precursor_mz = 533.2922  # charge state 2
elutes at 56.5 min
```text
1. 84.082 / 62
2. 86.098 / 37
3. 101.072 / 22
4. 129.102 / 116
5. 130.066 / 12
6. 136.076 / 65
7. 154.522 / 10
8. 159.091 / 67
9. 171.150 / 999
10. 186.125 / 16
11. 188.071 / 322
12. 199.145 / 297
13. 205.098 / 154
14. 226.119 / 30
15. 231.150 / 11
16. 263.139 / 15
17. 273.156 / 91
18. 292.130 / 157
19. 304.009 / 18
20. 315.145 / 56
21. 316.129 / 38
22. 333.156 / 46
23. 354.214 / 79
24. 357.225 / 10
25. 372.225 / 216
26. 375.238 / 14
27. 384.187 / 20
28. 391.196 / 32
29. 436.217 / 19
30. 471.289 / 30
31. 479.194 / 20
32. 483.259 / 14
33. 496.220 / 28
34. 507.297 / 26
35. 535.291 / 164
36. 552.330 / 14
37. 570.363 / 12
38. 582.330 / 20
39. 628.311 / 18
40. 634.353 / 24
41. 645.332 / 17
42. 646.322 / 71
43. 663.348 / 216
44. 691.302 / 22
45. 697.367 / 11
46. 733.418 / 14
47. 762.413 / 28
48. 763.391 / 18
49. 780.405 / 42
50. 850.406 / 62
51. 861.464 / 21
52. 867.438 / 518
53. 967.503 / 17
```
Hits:
1. VVSGKVYQW (confidence 99%)
Precursor error: +4.1 ppm
Intensity explained: 69%
Bond coverage: 6 of 8
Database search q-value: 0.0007
Measured neutral mass: 1064.570 Da
Assigned peaks:
84.082 → Imm-K-NH3
101.072 → Imm-Q
136.076 → Imm-Y
159.091 → Imm-W
171.150 → a2
186.125 → int. GK
199.145 → b2
205.098 → y1
263.139 → int. VY
273.156 → int. SGK
292.130 → int. YQ
315.145 → y2-H2O
316.129 → y2-NH3
333.156 → y2
372.225 → int. VSGK
391.196 → int. VYQ
471.289 → b5
479.194 → y3-NH3
496.220 → y3
570.363 → b6
733.418 → b7
780.405 → y6
850.406 → y7-NH3
867.438 → y7

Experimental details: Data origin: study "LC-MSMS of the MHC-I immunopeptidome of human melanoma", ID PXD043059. The sample was obtained from Homo sapiens. Conditions of this sample: extract: MHC class I immunoprecipitated peptides. Digestion: none; peptides measured without protease treatment. Analysis was carried out on orbitrap.